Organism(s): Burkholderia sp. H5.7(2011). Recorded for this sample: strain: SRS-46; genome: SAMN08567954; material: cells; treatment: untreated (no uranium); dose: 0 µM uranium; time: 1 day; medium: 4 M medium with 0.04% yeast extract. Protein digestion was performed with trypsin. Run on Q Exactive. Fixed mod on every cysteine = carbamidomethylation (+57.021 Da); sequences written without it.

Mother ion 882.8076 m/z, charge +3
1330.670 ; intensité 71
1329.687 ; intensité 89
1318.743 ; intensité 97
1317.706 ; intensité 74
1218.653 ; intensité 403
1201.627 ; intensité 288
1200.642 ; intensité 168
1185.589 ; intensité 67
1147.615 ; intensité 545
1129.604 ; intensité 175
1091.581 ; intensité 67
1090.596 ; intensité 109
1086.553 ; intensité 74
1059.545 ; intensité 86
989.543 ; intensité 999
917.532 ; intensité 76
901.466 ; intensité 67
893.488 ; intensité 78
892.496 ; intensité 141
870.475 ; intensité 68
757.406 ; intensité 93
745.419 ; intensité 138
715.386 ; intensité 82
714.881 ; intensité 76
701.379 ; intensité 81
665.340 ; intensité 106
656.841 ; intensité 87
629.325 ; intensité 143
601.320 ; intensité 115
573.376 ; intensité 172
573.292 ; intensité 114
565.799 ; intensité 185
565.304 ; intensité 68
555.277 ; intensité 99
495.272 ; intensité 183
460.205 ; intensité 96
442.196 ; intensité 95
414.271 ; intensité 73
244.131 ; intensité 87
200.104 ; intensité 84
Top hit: AATSELKPFNAAQVAGTPFGDLTIAR
Confidence in the match: high
Lower-ranked matches: n/a
Modifications: none
Elemental formula: C118H188N32O37
Monoisotopic mass: 2645.3813 Da
Mass error: +7.4 ppm
Explained intensity: 84%
Cleavages seen: 15 of 25
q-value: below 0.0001
Neutral mass: 2645.401 Da
Residues whose order the peaks leave open: A1-T3, S4-E5, P8-N10, G20-D21, L22-R26
Assigned peaks: y9 at 989.543, y11 at 1147.615, y12 at 1218.653, b12 at 1201.627, b11(2+) at 565.799, y9(2+) at 495.272, y11-H2O at 1129.604, y5 at 573.376, y12-H2O at 1200.642, y8 at 892.496, y7 at 745.419, b12(2+) at 601.320, b6 at 573.292, y10 at 1090.596, b13(2+) at 665.340, b6-H2O at 555.277, b5 at 460.205, b5-H2O at 442.196, b13 at 1329.687, b3 at 244.131, b13-NH3(2+) at 656.841, b10 at 1059.545, internal AQ at 200.104, b14(2+) 13C at 715.386, b7 at 701.379, b14(2+) at 714.881, y13 at 1317.706, y11-H2O(2+) at 565.304